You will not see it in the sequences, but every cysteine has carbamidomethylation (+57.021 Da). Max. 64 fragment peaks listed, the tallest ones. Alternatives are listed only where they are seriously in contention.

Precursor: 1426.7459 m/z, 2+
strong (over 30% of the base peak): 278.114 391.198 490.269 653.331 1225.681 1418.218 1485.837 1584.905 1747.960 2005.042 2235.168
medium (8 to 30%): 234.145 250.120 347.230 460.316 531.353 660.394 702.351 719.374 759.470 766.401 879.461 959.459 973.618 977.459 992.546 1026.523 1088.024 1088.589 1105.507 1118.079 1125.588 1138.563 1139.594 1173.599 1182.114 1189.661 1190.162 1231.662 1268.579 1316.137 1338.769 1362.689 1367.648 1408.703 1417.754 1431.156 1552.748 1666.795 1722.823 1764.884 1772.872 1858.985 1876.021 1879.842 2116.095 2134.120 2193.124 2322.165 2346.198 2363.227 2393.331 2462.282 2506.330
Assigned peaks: 391.198 = b3+ | 1225.681 = y11+ | 1485.837 = y13+ | 278.114 = b2+ | 2005.042 = y17+ | 2235.168 = y19+ | 1747.960 = y15+ | 1584.905 = y14+ | 1418.218 = precursor-NH3++ | 490.269 = b4+ | 1338.769 = y12+ | 347.230 = y3+ | 660.394 = y6+ | 2346.198 = y20-NH3+ | 1876.021 = y16+ | 2363.227 = y20+ | 2134.120 = y18+ | 250.120 = a2+ | 1268.579 = b10+ | 1417.754 = precursor-H2O++ | 234.145 = y2+ | 1231.662 = y21++ | 531.353 = y5+ | 1173.599 = y20-NH3++ | 1764.884 = b14+ | 1105.507 = b9+ | 977.459 = b8+ | 460.316 = y4+ | 1367.648 = b11+ | 2116.095 = y18-H2O+ | 1858.985 = y16-NH3+ | 2322.165 = b19+ | 719.374 = b6+ | 2193.124 = b18+ | 759.470 = y7+ | 1182.114 = y20++ | 1118.079 = y19++ | 2462.282 = y21+ | 702.351 = b6-NH3+ | 959.459 = b8-H2O+
Matches:
1. NYLVQTEEQYVFIHDTLVEAILSK, 0.99
Modified residues: none; Molecular formula: C131H202N30O41; Precursor error: +4.5 ppm; Intensity explained: 72%; Bond coverage: 19 of 23; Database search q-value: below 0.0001; Protein: Receptor-type tyrosine-protein phosphatase zeta (PTPRZ1, P23471); Position in protein: 1973-1996; Species: Homo sapiens; Measured neutral mass: 2851.477 Da; Order not shown by the fragments: N1-Y2, D15-L17, S23-K24

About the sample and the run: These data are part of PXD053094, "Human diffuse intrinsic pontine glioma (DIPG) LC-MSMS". Sampled organism(s): Homo sapiens. Sample conditions: material: anti-Flag immunoprecipitate from whole-cell lysate; extract: Flag affinity pull-down, SDS-PAGE gel bands. Proteolytic enzyme: trypsin. MS/MS on Q Exactive HF, fragmentation by HCD.